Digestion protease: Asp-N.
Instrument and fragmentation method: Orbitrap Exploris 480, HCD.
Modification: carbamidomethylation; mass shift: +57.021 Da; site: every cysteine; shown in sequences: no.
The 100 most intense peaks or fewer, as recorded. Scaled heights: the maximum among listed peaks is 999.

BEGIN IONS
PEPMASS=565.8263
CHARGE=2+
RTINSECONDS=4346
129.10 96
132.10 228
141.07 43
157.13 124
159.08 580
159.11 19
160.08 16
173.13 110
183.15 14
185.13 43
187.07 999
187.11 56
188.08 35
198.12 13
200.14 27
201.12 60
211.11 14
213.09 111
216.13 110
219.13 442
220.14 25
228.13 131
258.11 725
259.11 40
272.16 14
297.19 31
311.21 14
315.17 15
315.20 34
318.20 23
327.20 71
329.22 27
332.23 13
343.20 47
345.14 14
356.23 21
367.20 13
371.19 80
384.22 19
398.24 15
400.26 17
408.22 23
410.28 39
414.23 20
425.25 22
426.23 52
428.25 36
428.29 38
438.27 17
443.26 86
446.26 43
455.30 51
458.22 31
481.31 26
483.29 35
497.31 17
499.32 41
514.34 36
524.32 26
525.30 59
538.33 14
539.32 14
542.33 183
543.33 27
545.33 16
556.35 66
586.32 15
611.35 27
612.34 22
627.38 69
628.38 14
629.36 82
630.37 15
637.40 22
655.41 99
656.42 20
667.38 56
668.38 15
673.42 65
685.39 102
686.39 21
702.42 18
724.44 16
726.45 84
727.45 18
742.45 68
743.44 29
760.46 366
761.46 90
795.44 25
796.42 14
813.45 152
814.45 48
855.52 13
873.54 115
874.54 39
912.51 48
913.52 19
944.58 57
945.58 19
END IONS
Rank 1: DAAISKVQVSL [99%]
Modified residues: none; Formula: C49H87N13O17; Error: +3.3 ppm; Matched intensity: 79%; Bond coverage: 9 of 10; Observed mass: 1129.638 Da; Residues the ladder does not order: D1-A2
Peak identities:
ion	m/z
y1	132.10
y2	219.13
y3	318.20
y4	446.26
y5	545.33
y6	673.42
y7	760.46
y8	873.54
y9	944.58
b2	187.07
b3	258.11
b4	371.19
b5	458.22
b6	586.32
b7	685.39
b7++	343.20
b8	813.45
b9	912.51
y2-H2O	201.12
y4-H2O	428.25
y6-H2O	655.41
y7-H2O	742.45
y8-H2O	855.52
b7-H2O	667.38
b8-H2O	795.44
b8-NH3	796.42
a2	159.08
internal AI-CO	157.13
internal VS-CO	159.11
internal AI	185.13
internal VS	187.11
internal SK-H2O	198.12
internal VQ-CO	200.14
internal SK	216.13
internal VQ	228.13
internal AIS	272.16
internal SKV-H2O	297.19
internal ISK-H2O	311.21
internal QVS	315.17
internal SKV	315.20
internal VQV	327.20
internal ISK	329.22
internal KVQ	356.23
internal AISK	400.26
internal VQVS	414.23
internal ISKV	428.29
internal SKVQ	443.26
internal KVQV	455.30
a2 iso1	160.08
b2 iso1	188.08
y2 iso1	220.14
b3 iso1	259.11
y6-H2O iso1	656.42
b7-H2O iso1	668.38
b7 iso1	686.39
y7 iso1	761.46
b8 iso1	814.45
y8 iso1	874.54
b9 iso1	913.52
y9 iso1	945.58